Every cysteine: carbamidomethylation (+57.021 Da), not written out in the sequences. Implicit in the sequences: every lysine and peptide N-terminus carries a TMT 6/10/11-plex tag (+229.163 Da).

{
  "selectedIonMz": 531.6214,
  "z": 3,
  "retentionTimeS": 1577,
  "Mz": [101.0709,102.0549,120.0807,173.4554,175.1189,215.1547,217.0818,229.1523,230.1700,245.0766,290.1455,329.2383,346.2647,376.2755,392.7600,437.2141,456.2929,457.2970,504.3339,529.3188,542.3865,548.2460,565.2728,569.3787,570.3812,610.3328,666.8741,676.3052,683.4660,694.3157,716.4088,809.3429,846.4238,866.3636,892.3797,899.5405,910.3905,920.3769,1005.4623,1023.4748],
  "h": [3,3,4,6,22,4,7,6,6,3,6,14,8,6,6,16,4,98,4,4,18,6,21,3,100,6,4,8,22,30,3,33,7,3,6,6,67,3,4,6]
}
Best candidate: VQILTDEQFDR
Probability: 99%
Calculated mass: 1591.8409 Da
Error: +0.9 ppm
Bond coverage: 10 of 10
Protein: EF-hand calcium-binding domain-containing protein 6 (EFCAB6, Q5THR3)
Residues: 1209-1219
Protein's organism: Homo sapiens
Neutral mass: 1591.842 Da
Stretches of unproven order: none
Peaks accounted for: 570.3812 is b3+, 457.2970 is b2+, 910.3905 is y7+, 809.3429 is y6+, 694.3157 is y5+, 683.4660 is b4+, 175.1189 is y1+, 565.2728 is y4+, 542.3865 is a3+, 437.2141 is y3+, 329.2383 is b1+, 676.3052 is y5-H2O+, 217.0818 is int(TD), 1023.4748 is y8+, 899.5405 is b6+, 290.1455 is y2+, 548.2460 is y4-NH3+, 892.3797 is y7-H2O+, 230.1700 is tag ion, 1005.4623 is y8-H2O+, 120.0807 is imm. F, 102.0549 is imm. E, 245.0766 is int(DE), 101.0709 is imm. Q

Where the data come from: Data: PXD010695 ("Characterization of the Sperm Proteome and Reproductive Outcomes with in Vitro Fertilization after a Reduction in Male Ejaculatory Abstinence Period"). Taxon: Homo sapiens. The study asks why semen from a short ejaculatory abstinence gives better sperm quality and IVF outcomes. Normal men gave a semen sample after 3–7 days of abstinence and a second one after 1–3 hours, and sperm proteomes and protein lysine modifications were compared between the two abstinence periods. Conditions of this sample: material: sperm from semen; clinical group: normal. Protease used: trypsin. Data were collected with HCD fragmentation on Orbitrap Fusion.